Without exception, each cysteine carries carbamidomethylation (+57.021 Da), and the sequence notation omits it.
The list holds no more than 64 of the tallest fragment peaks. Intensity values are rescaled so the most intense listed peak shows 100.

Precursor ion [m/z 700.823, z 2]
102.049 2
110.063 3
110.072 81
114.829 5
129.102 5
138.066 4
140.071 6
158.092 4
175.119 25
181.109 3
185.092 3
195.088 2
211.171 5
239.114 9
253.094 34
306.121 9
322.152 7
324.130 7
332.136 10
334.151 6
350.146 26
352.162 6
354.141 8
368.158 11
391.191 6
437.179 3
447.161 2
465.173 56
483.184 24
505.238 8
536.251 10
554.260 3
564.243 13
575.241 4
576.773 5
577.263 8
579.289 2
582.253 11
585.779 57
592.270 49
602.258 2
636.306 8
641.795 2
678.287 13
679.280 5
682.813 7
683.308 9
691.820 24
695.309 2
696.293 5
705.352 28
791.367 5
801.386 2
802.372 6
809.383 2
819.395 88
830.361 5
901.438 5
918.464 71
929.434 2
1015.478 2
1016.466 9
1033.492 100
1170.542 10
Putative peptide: ETHDVNISNSER (high, 99%)
Mods: none; Formula: C55H89N19O24; Cleavages seen: 10 of 11; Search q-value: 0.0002; From protein: N-acetylmuramoyl-L-alanine amidase (CD630_07840, Q189Y1); Position in protein: 160-171; Taxon: Clostridioides difficile
Assigned peaks: 1033.49: y9; 819.40: y7; 110.07: imm(H); 918.46: y8; 585.78: y10^2+; 465.17: b4-H2O; 592.27: y5; 253.09: int. HD; 705.35: y6; 350.15: b3-H2O; 175.12: y1; 483.18: b4; 691.82: precursor-H2O^2+; 564.24: b5-H2O; 678.29: b6-H2O; 582.25: b5; 368.16: b3; 1170.54: y10; 239.11: int. TH; 1016.47: y9-NH3; 577.26: y10-NH3^2+; 505.24: y4; 636.31: y11^2+; 354.14: int. THD; 802.37: y7-NH3; 352.16: int. HDV; 391.19: y3; 791.37: b7-H2O; 576.77: y10-H2O^2+; 901.44: y8-NH3; 696.29: b6; 575.24: y5-NH3; 158.09: y1-NH3; 554.26: a5; 1015.48: y9-H2O; 809.38: b7; 801.39: y7-H2O

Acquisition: Species: Clostridioides difficile 630. The study characterises CotL, a spore coat protein of Clostridioides difficile needed for assembly of the spore coat and exosporium. Shotgun proteomics of purified spores was used to identify spore proteins. Only one run, from strain 630 spores, is deposited here. Sample details: strain: 630; material: spores; extract: total spore proteins, urea 8 M. The digestion used trypsin. The instrument in this experiment was Q Exactive HF; ions were fragmented by HCD.